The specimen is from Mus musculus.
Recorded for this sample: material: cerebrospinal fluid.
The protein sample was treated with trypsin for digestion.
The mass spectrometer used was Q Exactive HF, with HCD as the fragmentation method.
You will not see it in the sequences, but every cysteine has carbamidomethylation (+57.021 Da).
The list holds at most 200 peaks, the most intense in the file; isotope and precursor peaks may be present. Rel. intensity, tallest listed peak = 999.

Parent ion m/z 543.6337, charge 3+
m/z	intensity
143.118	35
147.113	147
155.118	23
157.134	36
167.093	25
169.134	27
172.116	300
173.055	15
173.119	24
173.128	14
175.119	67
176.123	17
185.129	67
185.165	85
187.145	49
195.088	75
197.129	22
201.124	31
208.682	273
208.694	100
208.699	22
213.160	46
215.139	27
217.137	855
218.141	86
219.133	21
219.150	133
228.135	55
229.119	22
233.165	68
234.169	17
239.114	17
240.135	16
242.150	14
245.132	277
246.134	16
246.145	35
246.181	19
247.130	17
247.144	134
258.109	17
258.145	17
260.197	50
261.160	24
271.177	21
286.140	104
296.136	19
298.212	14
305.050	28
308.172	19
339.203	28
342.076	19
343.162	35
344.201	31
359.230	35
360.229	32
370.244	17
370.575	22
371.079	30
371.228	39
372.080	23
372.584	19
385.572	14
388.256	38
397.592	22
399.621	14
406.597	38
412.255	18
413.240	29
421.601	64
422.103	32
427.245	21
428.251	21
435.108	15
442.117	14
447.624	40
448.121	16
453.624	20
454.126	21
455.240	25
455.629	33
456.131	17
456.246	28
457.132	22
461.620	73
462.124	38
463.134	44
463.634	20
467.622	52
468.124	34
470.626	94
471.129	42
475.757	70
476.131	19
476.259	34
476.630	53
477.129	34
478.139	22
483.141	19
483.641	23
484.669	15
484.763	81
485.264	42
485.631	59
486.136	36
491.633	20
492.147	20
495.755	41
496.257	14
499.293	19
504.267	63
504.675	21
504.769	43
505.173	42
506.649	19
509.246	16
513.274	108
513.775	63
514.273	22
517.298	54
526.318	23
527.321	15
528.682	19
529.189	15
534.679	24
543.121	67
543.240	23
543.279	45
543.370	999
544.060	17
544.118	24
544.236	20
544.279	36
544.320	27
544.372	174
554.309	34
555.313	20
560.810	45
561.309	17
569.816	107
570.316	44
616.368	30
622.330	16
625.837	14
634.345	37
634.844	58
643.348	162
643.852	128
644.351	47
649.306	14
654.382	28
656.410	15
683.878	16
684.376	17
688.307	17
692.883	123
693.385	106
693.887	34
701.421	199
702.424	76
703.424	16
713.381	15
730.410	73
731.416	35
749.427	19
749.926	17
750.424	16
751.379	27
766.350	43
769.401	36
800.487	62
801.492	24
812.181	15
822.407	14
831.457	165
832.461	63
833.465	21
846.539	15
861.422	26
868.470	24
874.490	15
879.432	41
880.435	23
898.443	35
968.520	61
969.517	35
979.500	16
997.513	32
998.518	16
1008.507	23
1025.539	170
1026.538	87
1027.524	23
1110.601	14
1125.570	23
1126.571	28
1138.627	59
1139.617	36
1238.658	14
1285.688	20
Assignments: 147.113 [y1], 167.093 [GH-CO internal], 185.165 [LV-CO internal], 195.088 [GH internal], 201.124 [VE-CO internal], 213.160 [LV internal], 217.137 [a2], 218.141 [a2 isotope], 219.150 [VF-CO internal], 229.119 [VE internal], 233.165 [FL-CO internal], 234.169 [FL-CO internal isotope], 239.114 [HT internal], 242.150 [QI internal], 245.132 [b2], 246.134 [b2 isotope], 247.144 [VF internal], 258.109 [EQ internal], 260.197 [y2], 261.160 [FL internal], 296.136 [GHT internal], 308.172 [LGH internal], 343.162 [NVE internal], 344.201 [b3], 360.229 [LVF internal], 370.244 [y3-H2O], 371.228 [y3-NH3], 388.256 [y3], 455.240 [FLGH internal], 475.757 [y8-H2O 2+], 476.259 [y8-H2O 2+ isotope], 484.763 [y8 2+], 485.264 [y8 2+ isotope], 499.293 [y4-H2O], 504.267 [y9-H2O 2+], 504.769 [y9-H2O 2+ isotope], 513.274 [y9 2+], 513.775 [y9 2+ isotope], 514.273 [y9 2+ 2nd isotope], 517.298 [y4], 560.810 [y10-H2O 2+], 561.309 [y10-H2O 2+ isotope], 569.816 [y10 2+], 570.316 [y10 2+ isotope], 616.368 [y5], 634.345 [y11-H2O 2+], 643.348 [y11 2+], 643.852 [y11 2+ isotope], 644.351 [y11 2+ 2nd isotope], 683.878 [y12-H2O 2+], 684.376 [y12-NH3 2+], 692.883 [y12 2+], 693.385 [y12 2+ isotope], 693.887 [y12 2+ 2nd isotope], 713.381 [y6-NH3], 730.410 [y6], 731.416 [y6 isotope], 749.427 [y13 2+], 749.926 [y13 2+ isotope], 750.424 [y13 2+ 2nd isotope], 831.457 [y7], 832.461 [y7 isotope], 833.465 [y7 2nd isotope], 968.520 [y8], 969.517 [y8 isotope], 1008.507 [y9-NH3], 1025.539 [y9], 1026.538 [y9 isotope], 1138.627 [y10], 1285.688 [y11]
Likeliest peptide: MLVFLGHTNVEQIK
Chance of being right: 99%
Other candidates: n/a
Modified residues: none
Calculated mass: 1627.8756 Da
Intensity explained: 46%
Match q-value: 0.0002
Measured neutral mass: 1627.879 Da
Order not fixed by the main ion series: none